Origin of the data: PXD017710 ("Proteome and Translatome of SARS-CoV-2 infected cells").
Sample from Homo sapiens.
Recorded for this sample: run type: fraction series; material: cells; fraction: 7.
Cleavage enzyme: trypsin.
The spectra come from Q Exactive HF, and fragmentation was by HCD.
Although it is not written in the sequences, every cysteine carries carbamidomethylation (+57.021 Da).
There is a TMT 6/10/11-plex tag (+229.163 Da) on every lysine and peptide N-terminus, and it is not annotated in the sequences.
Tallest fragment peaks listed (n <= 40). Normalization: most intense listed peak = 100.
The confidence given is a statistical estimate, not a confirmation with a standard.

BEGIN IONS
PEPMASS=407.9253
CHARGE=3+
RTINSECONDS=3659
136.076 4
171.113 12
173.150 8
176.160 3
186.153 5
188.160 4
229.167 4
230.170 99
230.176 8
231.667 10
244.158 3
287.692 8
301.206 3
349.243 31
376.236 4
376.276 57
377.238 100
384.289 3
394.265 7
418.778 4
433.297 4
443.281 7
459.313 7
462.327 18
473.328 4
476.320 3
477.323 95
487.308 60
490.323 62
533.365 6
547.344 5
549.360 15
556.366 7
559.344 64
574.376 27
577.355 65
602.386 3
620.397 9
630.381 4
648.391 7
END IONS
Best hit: FISAPTK - 99%
Mods: only the fixed ones
Calculated mass: 1220.7535 Da
Mass error: +0.5 ppm
Matched intensity: 80%
Bonds covered: 6 of 6
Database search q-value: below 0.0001
Protein: Procollagen galactosyltransferase 1 (COLGALT1, Q8NBJ5)
Location: 327-333
Measured neutral mass: 1220.754 Da
Fragment annotation:
230.17	tag ion
287.69	y3(2+)
349.24	a1
376.28	y1
377.24	b1
459.31	y2-H2O
462.33	a2
477.32	y2
490.32	b2
549.36	a3
556.37	y3-H2O
559.34	b3-H2O
574.38	y3
577.36	b3
620.40	a4
630.38	b4-H2O
648.39	b4